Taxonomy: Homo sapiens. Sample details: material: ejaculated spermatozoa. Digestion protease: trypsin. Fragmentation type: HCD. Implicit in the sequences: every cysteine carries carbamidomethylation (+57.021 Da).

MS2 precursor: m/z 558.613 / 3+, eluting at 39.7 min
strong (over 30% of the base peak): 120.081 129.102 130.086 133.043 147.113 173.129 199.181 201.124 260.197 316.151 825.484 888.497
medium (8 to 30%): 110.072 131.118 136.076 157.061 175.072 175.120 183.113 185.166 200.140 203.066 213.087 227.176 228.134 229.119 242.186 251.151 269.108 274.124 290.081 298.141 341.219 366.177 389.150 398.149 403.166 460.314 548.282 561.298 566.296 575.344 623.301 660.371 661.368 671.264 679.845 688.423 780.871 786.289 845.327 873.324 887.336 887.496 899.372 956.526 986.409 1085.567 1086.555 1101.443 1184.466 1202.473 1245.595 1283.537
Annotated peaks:
ion	m/z
Imm-H	110.07
y1-H2O	129.10
y1-NH3	130.09
Imm-C(cam)	133.04
y1	147.11
a2	173.13
int(SD-CO)	175.07
b2-H2O	183.11
b2	201.12
int(SD)	203.07
int(DL)	229.12
y2-H2O	242.19
int(HI)	251.15
y2	260.20
int(MH)	269.11
int(LC)	274.12
int(CE)	290.08
b3-H2O	298.14
b3	316.15
int(HID)	366.18
int(DLC)	389.15
int(EMH)	398.15
int(LCE)	403.17
y4	460.31
y5	575.34
y10(2+)	623.30
y11(2+)	679.85
y6	688.42
y13(2+)	780.87
y7	825.48
y8	956.53
b8	986.41
y9	1085.57
y10	1245.60
Likeliest peptide: ISDLCEMHIDTVLK
Probability correct: 99%
Competing matches: none in contention
Mods: only the fixed ones | Share of listed intensity explained: 68% | Residues whose order the peaks leave open: T11-V12